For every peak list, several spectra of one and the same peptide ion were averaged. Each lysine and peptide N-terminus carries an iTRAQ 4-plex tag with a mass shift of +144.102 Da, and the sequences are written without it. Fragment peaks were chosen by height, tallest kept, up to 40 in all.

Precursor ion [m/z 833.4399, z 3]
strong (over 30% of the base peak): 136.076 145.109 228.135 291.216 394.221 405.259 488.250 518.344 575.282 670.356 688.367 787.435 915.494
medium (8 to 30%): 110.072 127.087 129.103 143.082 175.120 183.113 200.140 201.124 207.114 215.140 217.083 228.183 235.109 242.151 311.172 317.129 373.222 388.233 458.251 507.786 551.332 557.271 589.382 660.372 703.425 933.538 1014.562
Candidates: {"LDDSIVQVTSFSEVMNALNK": "near certain"}
Mods: only the fixed ones
Formula: C103[13C]6H180N26[15N]2O36S
Calculated mass: 2497.2978 Da
Share of listed intensity explained: 77%
Bonds covered: 13 of 19
Identified fragments:
| m/z | ion |
|---|---|
| 291.216 | y1 |
| 688.367 | b5 |
| 405.259 | y2 |
| 787.435 | b6 |
| 575.282 | b4 |
| 670.356 | b5-H2O |
| 915.494 | b7 |
| 488.250 | b3 |
| 518.344 | y3 |
| 228.135 | internal VQ |
| 145.109 | intact tag |
| 703.425 | y5 |
| 557.271 | b4-H2O |
| 589.382 | y4 |
| 183.113 | internal SI-H2O |
| 388.233 | y2-NH3 |
| 217.083 | internal SE |
| 201.124 | internal SI |
| 207.114 | internal SF-CO |
| 1014.562 | b8 |
| 660.372 | a5 |
| 317.129 | internal MNA |
| 235.109 | internal SF |
| 933.538 | y7 |
| 373.222 | b2 |
| 200.140 | internal VQ-CO |

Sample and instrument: Species sampled: Plasmodium falciparum. Peptides were fragmented with HCD.